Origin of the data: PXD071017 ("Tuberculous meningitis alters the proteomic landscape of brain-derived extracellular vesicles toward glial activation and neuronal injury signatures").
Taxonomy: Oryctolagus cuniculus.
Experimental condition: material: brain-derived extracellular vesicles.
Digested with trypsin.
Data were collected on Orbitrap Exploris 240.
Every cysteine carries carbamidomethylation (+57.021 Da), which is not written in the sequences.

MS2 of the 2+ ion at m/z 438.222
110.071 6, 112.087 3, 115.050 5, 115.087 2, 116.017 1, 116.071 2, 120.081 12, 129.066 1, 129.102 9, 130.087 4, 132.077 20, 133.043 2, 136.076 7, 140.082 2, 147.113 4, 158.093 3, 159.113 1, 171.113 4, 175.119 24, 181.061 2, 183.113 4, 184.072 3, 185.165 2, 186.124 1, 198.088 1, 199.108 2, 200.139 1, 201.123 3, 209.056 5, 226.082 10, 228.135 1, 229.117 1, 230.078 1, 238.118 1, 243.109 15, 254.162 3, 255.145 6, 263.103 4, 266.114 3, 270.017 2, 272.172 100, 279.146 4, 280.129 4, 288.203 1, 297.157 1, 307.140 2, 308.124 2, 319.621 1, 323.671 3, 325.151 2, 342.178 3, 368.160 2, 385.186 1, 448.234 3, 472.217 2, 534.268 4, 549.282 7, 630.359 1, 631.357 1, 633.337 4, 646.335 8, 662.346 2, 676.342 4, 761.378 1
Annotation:
175.119,y1 +R
272.172,y2 +P
534.268,y4 +FD
633.337,y5 +V
243.109,b2 +NQ
342.178,b3 +V
158.093,y1-NH3
254.162,y2-H2O
255.145,y2-NH3
226.082,b2-NH3
325.151,b3-NH3
472.217,b4-NH3
200.139,internal-QV-CO
228.135,internal-QV
263.103,internal-FD
112.087,imm(R-NH3)
120.081,imm(F)
Best candidate: NQVFDPR
How sure: 0.98
Mods: none | Elemental formula: C38H58N12O12 | Explained intensity: 56% | Backbone bonds with an ion: 4 of 6 | Protein: Glutathione S-transferase (GSTM2, G1TNI4) | Organism: Oryctolagus cuniculus | Order taken from the database: N1-Q2, F4-D5